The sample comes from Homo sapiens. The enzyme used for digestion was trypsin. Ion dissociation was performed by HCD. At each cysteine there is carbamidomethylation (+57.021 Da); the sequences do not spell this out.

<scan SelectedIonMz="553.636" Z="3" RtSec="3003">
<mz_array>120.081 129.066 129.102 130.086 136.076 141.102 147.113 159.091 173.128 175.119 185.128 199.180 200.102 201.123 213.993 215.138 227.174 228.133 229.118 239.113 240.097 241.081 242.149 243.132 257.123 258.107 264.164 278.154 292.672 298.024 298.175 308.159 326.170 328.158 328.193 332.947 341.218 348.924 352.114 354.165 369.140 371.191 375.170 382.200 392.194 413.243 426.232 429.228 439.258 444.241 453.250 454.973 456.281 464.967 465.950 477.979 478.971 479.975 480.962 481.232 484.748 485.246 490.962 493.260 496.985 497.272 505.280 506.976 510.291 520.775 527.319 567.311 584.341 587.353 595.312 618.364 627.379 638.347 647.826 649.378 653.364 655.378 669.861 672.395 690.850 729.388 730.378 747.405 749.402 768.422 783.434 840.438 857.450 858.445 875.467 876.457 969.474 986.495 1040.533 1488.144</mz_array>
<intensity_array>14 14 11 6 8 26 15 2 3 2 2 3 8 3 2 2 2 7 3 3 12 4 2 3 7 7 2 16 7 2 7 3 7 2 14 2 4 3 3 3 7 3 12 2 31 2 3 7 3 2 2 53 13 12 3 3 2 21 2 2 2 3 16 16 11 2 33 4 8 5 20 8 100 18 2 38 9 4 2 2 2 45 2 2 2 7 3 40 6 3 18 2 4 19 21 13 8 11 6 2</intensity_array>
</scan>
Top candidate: [Acetyl]-VTTLAGAQQELLNMK, 90%
Formula: C71H123N19O24S | Calculated monoisotopic mass: 1657.8709 Da | Explained intensity: 36% | Backbone bonds with an ion: 8 of 14 | Source protein: Coiled-coil domain-containing protein 107 (CCDC107, Q8WV48) | Residues: 138-152 | Observed mass: 1657.886 Da
Peak assignments:
* 129.102 = y1-H2O
* 130.086 = y1-NH3
* 147.113 = y1
* 200.102 = int(AGA)
* 215.138 = a2
* 242.149 = int(LAG)
* 243.132 = b2
* 257.123 = int(GAQ)
* 278.154 = y2
* 326.170 = b3-H2O
* 341.218 = int(LLN)
* 371.191 = int(QEL)
* 375.170 = y3-NH3
* 392.194 = y3
* 429.228 = y7-H2O 2+
* 439.258 = b4-H2O
* 493.260 = y8-H2O 2+
* 505.280 = y4
* 510.291 = b5-H2O
* 567.311 = b6-H2O
* 618.364 = y5
* 638.347 = b7-H2O
* 729.388 = y6-H2O
* 730.378 = y6-NH3
* 747.405 = y6
* 857.450 = y7-H2O
* 858.445 = y7-NH3
* 875.467 = y7
* 986.495 = y8-NH3